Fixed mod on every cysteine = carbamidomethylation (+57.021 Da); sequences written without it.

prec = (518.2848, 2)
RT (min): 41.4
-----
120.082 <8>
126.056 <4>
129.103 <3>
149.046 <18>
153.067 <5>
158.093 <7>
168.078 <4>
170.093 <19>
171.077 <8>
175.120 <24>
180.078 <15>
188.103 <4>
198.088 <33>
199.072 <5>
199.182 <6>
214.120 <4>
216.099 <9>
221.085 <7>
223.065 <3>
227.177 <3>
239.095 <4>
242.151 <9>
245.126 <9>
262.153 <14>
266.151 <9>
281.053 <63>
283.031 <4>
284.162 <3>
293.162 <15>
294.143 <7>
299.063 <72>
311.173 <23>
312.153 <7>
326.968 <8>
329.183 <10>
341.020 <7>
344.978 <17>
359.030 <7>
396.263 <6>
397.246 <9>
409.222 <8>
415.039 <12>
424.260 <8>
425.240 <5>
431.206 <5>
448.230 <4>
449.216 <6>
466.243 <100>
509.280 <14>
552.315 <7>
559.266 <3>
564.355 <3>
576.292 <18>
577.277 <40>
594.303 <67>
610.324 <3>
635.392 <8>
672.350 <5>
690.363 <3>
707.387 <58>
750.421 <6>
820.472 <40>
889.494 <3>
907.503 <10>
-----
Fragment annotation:
  175.120 y1
  262.153 y2
  409.222 y3
  466.243 y4
  594.303 y5
  707.387 y6
  820.472 y7
  907.503 y8
  216.099 b2
  329.183 b3
  158.093 y1-NH3
  245.126 y2-NH3
  448.230 y4-H2O
  449.216 y4-NH3
  576.292 y5-H2O
  577.277 y5-NH3
  690.363 y6-NH3
  889.494 y8-H2O
  198.088 b2-H2O
  199.072 b2-NH3
  311.173 b3-H2O
  424.260 b4-H2O
  425.240 b4-NH3
  552.315 b5-H2O
  610.324 b6-NH3
  188.103 a2
  509.280 p-H2O^2+
  199.182 internal LL-CO
  227.177 internal LL
  242.151 internal LQ
  120.082 imm(F)
Top hit: QSLLQGFSR - 0.99
Formula: C45H74N14O14
Monoisotopic mass: 1034.5509 Da
Species: Homo sapiens
Observed mass: 1034.555 Da
Order not shown by the fragments: none

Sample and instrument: Sample species: Homo sapiens. Fragmentation method: HCD.